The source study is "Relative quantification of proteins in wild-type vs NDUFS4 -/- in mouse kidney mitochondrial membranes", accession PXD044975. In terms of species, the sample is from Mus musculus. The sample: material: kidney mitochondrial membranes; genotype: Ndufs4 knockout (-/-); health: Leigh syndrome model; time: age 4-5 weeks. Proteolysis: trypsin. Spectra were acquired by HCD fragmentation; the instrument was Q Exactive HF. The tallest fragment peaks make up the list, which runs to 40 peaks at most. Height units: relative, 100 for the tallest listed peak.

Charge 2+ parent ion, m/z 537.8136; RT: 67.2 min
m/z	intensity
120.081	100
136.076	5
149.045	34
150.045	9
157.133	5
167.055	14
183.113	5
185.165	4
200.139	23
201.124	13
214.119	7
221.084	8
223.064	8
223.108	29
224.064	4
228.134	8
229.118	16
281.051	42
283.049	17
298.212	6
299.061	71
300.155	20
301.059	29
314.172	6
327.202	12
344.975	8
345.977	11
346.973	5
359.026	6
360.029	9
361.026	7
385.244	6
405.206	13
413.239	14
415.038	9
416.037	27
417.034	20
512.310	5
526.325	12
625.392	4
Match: VEAILVNIFG
Probability correct: 99%
Modified residues: none; Formula: C51H83N11O14; Theoretical neutral mass: 1073.6121 Da; Backbone bonds with an ion: 6 of 9; Neutral mass: 1073.613 Da; Order not fixed by the main ion series: V1-E2, N7-I8, F9-G10
Peak labels:
  120.081 Imm-F
  201.124 a2
  223.108 y2
  229.118 b2
  298.212 int(AIL)
  300.155 b3
  314.172 int(EAI)
  327.202 int(LVN)
  385.244 a4
  413.239 b4
  526.325 b5
  625.392 b6